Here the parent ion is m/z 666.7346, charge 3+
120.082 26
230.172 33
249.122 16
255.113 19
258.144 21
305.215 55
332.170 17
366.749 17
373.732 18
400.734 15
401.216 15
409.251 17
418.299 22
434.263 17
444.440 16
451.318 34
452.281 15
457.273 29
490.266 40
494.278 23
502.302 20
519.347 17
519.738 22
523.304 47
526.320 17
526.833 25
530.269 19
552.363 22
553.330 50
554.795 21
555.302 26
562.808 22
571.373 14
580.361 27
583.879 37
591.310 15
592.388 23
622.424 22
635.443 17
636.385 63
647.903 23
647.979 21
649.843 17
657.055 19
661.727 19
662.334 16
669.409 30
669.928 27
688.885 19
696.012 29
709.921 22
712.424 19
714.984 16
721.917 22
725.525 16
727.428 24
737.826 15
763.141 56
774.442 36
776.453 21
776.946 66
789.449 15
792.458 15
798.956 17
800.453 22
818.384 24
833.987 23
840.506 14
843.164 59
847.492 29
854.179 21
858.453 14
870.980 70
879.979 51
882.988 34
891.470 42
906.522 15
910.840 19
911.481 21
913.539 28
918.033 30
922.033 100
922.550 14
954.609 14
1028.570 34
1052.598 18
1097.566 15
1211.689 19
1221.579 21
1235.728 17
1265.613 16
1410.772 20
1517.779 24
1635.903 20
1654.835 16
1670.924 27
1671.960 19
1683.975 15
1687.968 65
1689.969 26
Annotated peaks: 636.385 b8^2+; 305.215 tag ion; 523.304 b6^2+; 774.442 b10^2+; 451.318 y1; 1028.570 b6-NH3; 669.409 y8^2+; 457.273 b5-NH3^2+; 913.539 b5-NH3; 580.361 y2; 120.082 F immonium; 727.428 y3; 709.921 b9^2+; 418.299 b1; 800.453 b4-NH3; 409.251 b4^2+; 400.734 b4-NH3^2+; 840.506 y4
Interpretation: [TMTpro]-IQDRLDILFEK[TMTpro]
ID confidence: 99%
PTMs: a TMTpro tag on the N-terminus and a TMTpro tag on K11 | Cleavages seen: 8 of 10 | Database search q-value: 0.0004 | Protein: Collagen alpha-1(XXVIII) chain (COL28A1, Q2UY09)

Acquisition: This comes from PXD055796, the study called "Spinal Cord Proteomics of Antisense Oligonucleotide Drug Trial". The sample was sourced from Homo sapiens. Conditions of this sample: run type: fraction series; material: spinal cord tissue; extract: high-pH reversed-phase peptide fraction; fraction: 05. The digest was prepared with trypsin. Mass spectrometer Orbitrap Astral, fragmentation HCD.